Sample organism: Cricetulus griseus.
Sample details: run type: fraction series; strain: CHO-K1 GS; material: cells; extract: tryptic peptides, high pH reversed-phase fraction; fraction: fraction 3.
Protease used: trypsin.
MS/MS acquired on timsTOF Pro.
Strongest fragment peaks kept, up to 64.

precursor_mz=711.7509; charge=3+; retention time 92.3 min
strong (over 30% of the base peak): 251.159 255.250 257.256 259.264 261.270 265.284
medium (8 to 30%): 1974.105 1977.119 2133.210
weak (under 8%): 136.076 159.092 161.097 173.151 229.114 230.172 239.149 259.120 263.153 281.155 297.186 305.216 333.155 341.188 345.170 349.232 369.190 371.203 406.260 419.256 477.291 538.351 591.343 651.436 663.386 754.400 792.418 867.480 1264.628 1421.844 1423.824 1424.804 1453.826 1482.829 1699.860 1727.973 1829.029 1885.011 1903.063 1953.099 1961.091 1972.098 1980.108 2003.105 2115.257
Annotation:
538.351  y2 +SK(+304.21)
651.436  y3 +L
1727.973  y9
406.260  b1 +(+304.21)-T
477.291  b2 +A
663.386  b3 +W
792.418  b4 +E
1482.829  b7 +EEK(+304.21)
1453.826  y7-NH3
159.092  imm. W
305.216  tag ion
Proposed peptide: (+304.21)-TAWEEEK(+304.21)LSK(+304.21) [fair]
Measured neutral mass: 2132.231 Da